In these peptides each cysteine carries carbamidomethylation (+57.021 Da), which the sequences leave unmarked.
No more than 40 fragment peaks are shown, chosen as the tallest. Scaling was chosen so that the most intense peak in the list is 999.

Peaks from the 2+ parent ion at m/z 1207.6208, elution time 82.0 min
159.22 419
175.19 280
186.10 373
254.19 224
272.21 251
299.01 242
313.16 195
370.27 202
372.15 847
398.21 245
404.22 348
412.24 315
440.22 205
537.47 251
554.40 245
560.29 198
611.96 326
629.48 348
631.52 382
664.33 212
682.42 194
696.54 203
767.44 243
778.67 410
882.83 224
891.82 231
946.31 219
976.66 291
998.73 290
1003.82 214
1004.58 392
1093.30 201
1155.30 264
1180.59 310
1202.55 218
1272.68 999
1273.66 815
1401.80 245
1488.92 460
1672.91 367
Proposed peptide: GQWIGSIALSEPTAGSDLAGVQTR, 99%
Mods: none | Share of listed intensity explained: 50% | Observed mass: 2413.227 Da | Residues whose order the peaks leave open: G1-Q2, I4-S6, A8-L9, P12-A14, S16-L18, G20-V21, Q22-T23
Peak identities: 159.22 Imm-W, 175.19 y1, 186.10 b2, 372.15 b3, 404.22 y3, 560.29 y5, 629.48 b6, 631.52 y6, 946.31 y9, 1003.82 y10, 1272.68 y13, 1273.66 y13 isotope, 1401.80 y14, 1488.92 y15, 1672.91 y17

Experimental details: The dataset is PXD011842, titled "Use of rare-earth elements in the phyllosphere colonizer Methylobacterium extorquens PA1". Sample origin: Methylorubrum extorquens PA1. Experimental condition: strain: PA1; material: bacterial cells. Peptides were generated by digestion with trypsin. Acquired on Orbitrap Fusion with HCD. Fragments were measured at unit resolution, so match them within 0.5 m/z.